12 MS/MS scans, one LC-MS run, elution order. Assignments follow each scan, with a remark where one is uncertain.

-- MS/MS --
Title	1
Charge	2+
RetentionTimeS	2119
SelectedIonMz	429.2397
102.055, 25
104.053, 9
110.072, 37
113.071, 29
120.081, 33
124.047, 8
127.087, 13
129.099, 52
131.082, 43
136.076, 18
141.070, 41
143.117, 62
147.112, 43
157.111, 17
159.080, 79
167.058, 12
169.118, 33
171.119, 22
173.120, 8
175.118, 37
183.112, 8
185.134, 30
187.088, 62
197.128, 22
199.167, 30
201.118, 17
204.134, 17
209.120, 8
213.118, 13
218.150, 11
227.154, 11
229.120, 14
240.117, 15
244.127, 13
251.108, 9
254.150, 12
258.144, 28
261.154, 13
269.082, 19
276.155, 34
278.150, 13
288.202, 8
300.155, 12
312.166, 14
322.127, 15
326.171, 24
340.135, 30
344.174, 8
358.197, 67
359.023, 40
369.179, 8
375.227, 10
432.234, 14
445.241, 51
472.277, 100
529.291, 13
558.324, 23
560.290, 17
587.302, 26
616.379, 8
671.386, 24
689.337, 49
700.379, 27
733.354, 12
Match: GELLSPNK (prob. 0.45); or something unlisted (prob. 0.55)
Peak assignments: 147.112 = y1; 261.154 = y2; 445.241 = y4; 558.324 = y5; 300.155 = b3; 244.127 = y2-NH3; 102.055 = immonium E

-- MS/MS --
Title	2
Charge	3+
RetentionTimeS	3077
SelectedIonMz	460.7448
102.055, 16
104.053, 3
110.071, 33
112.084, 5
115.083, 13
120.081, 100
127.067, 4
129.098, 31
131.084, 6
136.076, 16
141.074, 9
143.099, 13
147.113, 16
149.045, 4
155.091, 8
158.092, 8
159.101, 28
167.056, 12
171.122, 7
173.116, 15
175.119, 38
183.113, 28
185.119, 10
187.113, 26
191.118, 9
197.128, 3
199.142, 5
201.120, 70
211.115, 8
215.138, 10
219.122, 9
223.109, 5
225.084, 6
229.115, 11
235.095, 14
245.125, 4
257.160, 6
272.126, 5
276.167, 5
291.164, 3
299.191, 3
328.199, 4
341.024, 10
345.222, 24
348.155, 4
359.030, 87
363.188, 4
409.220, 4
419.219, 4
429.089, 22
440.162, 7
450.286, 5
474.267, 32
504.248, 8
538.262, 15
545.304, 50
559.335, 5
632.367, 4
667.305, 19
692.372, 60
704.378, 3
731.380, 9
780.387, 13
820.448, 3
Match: no peptide assigned

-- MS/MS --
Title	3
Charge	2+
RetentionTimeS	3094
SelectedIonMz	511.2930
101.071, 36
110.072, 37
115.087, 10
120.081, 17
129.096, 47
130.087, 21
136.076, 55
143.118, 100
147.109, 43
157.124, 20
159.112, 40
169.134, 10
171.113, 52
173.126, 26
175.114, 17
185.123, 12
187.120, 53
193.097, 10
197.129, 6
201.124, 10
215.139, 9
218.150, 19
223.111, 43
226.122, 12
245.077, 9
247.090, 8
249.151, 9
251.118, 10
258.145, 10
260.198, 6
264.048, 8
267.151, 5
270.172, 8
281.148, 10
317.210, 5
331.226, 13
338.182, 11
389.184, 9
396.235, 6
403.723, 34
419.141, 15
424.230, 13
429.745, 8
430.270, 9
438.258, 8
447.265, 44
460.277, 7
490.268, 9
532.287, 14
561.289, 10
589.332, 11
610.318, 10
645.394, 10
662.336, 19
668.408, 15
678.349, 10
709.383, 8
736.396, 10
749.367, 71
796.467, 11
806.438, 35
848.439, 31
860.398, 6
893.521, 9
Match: no peptide assigned

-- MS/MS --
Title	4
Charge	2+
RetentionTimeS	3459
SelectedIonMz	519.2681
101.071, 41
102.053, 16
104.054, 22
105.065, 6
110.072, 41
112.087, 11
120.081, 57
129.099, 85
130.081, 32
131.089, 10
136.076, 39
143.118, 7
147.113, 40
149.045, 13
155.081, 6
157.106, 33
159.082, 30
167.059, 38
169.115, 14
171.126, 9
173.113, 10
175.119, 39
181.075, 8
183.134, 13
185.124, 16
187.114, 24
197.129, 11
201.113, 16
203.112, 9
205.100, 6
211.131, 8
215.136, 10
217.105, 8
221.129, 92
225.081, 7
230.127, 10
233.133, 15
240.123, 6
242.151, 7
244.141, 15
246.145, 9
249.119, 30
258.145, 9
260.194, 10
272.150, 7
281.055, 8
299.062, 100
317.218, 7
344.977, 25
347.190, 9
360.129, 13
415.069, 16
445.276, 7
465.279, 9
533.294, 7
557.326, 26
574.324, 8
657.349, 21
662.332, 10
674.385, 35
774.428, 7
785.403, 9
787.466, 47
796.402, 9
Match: none found

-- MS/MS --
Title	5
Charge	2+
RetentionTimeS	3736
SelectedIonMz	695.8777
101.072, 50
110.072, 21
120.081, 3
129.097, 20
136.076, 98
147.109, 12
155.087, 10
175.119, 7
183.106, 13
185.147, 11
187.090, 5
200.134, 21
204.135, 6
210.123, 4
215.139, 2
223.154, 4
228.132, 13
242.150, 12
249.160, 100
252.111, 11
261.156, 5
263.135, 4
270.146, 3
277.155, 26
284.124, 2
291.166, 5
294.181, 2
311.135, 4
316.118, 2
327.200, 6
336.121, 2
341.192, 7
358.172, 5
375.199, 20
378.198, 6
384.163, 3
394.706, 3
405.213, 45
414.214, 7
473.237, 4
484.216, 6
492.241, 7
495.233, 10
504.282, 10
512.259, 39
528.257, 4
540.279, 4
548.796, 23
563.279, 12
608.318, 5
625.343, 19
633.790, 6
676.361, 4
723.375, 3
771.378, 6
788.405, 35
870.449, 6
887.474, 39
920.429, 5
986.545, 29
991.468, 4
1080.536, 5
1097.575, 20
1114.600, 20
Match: YIQVVYLHNNK (prob. 0.99)
Monoisotopic mass: 1389.7405 Da
Explained intensity: 71%
Bonds covered: 8 of 10
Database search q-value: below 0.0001
Peak assignments: 261.156 = y2; 375.199 = y3; 512.259 = y4; 625.343 = y5; 788.405 = y6; 394.706 = y6++; 887.474 = y7; 986.545 = y8; 1114.600 = y9; 277.155 = b2; 405.213 = b3; 504.282 = b4; 358.172 = y3-NH3; 495.233 = y4-NH3; 608.318 = y5-NH3; 771.378 = y6-NH3; 870.449 = y7-NH3; 1097.575 = y9-NH3; 249.160 = a2; 242.150 = int. IQ; 252.111 = int. HN; 414.214 = int. YLH; 528.257 = int. YLHN; 101.072 = immonium Q; 110.072 = immonium H; 136.076 = immonium Y

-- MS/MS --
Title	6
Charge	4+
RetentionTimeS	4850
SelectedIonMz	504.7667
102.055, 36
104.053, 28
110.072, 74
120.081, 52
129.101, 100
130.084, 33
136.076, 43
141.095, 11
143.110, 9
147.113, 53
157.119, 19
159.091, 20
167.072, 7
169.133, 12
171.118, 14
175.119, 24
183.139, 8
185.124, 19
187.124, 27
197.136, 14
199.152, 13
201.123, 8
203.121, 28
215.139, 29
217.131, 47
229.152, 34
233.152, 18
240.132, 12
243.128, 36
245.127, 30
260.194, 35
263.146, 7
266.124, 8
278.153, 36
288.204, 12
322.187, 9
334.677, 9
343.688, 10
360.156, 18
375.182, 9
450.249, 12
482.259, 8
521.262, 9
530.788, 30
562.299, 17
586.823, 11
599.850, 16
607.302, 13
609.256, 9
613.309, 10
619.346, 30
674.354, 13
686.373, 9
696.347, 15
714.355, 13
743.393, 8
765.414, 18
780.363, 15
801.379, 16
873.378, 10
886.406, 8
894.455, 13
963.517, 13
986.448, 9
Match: ALHQYTLEPSEKPFDLK (prob. 0.99)
Monoisotopic mass: 2015.0364 Da
Explained intensity: 44%
Bonds covered: 9 of 16
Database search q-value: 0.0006
Peak assignments: 147.113 = y1; 260.194 = y2; 619.346 = y5; 963.517 = y8; 482.259 = y8++; 530.788 = y9++; 322.187 = b3; 450.249 = b4; 613.309 = b5; 714.355 = b6; 129.101 = y1-H2O; 130.084 = y1-NH3; 696.347 = b6-H2O; 360.156 = int. PFD; 102.055 = immonium E; 110.072 = immonium H; 120.081 = immonium F; 136.076 = immonium Y

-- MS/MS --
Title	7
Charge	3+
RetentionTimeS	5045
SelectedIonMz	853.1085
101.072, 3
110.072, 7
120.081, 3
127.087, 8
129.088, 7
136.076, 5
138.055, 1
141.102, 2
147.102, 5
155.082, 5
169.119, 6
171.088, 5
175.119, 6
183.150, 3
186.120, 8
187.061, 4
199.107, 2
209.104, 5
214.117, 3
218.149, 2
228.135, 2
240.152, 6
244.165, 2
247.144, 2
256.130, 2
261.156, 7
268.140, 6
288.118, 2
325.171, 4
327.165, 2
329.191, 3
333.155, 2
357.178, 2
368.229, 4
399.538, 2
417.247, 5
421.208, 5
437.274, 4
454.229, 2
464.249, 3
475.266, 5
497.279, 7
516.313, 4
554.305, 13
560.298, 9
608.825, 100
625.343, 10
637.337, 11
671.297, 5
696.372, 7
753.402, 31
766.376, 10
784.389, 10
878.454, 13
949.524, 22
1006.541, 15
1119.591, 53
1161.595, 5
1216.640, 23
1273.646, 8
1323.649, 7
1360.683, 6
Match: no confident match

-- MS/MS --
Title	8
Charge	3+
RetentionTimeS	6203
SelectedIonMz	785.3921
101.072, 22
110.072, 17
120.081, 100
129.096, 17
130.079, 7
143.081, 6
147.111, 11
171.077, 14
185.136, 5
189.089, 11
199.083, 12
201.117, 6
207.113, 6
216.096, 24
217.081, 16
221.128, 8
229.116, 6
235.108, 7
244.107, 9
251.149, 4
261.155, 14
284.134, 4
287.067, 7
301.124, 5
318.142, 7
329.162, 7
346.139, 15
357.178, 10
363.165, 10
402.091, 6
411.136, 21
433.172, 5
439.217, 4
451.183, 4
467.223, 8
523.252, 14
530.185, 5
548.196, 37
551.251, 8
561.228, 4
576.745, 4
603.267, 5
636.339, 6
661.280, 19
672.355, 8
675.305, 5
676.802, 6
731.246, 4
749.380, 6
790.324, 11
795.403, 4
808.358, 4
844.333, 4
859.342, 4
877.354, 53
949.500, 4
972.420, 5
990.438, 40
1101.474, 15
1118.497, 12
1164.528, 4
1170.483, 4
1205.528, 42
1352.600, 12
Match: IDQLEGDHQQIQEALIFDNK (prob. 0.90)
Monoisotopic mass: 2353.1550 Da
Explained intensity: 27%
Bonds covered: 8 of 19
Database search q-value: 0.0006
Peak assignments: 147.111 = y1; 261.155 = y2; 523.252 = y4; 636.339 = y5; 949.500 = y8; 229.116 = b2; 357.178 = b3; 1164.528 = b10; 101.072 = immonium Q; 110.072 = immonium H; 120.081 = immonium F

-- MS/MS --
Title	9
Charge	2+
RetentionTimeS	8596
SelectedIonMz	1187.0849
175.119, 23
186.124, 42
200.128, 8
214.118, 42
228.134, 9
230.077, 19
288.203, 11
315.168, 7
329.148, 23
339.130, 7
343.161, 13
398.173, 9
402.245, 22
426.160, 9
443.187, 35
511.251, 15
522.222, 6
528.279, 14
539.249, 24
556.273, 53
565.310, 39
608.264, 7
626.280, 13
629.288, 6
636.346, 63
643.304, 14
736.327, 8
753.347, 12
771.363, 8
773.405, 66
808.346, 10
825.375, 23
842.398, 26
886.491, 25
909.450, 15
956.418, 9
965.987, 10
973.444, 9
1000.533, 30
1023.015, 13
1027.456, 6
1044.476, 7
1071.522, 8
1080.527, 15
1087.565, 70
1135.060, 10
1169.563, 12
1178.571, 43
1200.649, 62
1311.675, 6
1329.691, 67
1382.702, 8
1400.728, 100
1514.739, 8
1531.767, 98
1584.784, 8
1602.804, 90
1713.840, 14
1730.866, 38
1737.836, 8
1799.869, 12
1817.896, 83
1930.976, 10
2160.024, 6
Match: NVDNLSQAMAELSNLHAYNLR (prob. 0.99)
Monoisotopic mass: 2372.1543 Da
Explained intensity: 92%
Bonds covered: 19 of 20
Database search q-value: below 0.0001
Peak assignments: 175.119 = y1; 288.203 = y2; 402.245 = y3; 565.310 = y4; 636.346 = y5; 773.405 = y6; 886.491 = y7; 1000.533 = y8; 1087.565 = y9; 1200.649 = y10; 1329.691 = y11; 1400.728 = y12; 1531.767 = y13; 1602.804 = y14; 1730.866 = y15; 1817.896 = y16; 909.450 = y16++; 1930.976 = y17; 965.987 = y17++; 1023.015 = y18++; 1080.527 = y19++; 214.118 = b2; 329.148 = b3; 443.187 = b4; 556.273 = b5; 643.304 = b6; 771.363 = b7; 842.398 = b8; 973.444 = b9; 1044.476 = b10; 1737.836 = b16; 1311.675 = y11-H2O; 1514.739 = y13-NH3; 1584.784 = y14-H2O; 1713.840 = y15-NH3; 1071.522 = y19-H2O++; 426.160 = b4-NH3; 539.249 = b5-NH3; 626.280 = b6-NH3; 753.347 = b7-H2O; 825.375 = b8-NH3; 956.418 = b9-NH3; 1027.456 = b10-NH3; 186.124 = a2; 528.279 = a5; 1178.571 = p-NH3++; 228.134 = int. NL; 230.077 = int. DN; 315.168 = int. NLS; 343.161 = int. DNL

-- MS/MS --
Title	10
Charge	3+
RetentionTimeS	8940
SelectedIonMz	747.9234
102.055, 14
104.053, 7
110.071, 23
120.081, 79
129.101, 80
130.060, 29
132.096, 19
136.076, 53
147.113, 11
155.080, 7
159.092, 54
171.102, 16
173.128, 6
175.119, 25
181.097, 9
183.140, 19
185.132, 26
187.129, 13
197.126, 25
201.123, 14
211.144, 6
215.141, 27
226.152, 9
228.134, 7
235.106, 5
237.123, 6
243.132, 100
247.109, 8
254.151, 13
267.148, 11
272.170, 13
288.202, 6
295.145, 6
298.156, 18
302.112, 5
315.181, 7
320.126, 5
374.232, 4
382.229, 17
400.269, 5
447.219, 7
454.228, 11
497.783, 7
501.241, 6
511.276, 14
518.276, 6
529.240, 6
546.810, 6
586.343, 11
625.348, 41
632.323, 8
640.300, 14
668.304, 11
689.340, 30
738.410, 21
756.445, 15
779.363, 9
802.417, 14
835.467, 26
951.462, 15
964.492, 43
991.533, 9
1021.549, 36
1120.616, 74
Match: no confident match

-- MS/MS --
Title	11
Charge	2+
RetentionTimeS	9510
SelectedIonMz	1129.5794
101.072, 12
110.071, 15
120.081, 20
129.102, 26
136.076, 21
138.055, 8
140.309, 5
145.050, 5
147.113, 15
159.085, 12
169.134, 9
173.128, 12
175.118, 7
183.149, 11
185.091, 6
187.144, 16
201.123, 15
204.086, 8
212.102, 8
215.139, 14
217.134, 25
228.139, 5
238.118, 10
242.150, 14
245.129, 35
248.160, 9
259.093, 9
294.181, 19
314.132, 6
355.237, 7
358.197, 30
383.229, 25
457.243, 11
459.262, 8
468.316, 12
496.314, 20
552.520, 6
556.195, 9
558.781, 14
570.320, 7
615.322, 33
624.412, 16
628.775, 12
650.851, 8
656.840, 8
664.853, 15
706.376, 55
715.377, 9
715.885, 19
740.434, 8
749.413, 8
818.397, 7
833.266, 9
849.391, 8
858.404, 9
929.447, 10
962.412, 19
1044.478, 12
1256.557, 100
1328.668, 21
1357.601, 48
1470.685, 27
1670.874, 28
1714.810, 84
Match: unidentified
Part of the spectrum fits: LPTALKPESYEVTLQPFLTPDDNNMYIFK [z=3] - 147.113 = y1; 294.181 = y2; 383.229 = b4; 496.314 = b5; 624.412 = b6; 1044.478 = y8; 1256.557 = y10; 1357.601 = y11; 1470.685 = y12; 1714.810 = y14

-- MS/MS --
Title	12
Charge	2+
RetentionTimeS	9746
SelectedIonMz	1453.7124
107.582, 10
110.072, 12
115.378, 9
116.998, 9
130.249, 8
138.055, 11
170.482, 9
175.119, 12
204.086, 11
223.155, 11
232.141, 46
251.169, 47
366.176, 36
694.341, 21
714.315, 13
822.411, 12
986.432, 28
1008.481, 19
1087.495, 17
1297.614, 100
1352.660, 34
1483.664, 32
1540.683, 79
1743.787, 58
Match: unknown

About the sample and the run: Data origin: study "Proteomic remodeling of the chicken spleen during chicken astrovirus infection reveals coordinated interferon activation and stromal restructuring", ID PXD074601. Organism: Gallus gallus. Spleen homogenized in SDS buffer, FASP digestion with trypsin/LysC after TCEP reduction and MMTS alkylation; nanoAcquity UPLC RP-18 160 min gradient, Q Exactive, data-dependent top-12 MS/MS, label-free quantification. Experimental condition: strain: specific-pathogen-free White Leghorn; material: spleen; time: 4 days post-infection. The protein sample was treated with trypsin for digestion. For these measurements the instrument was Q Exactive.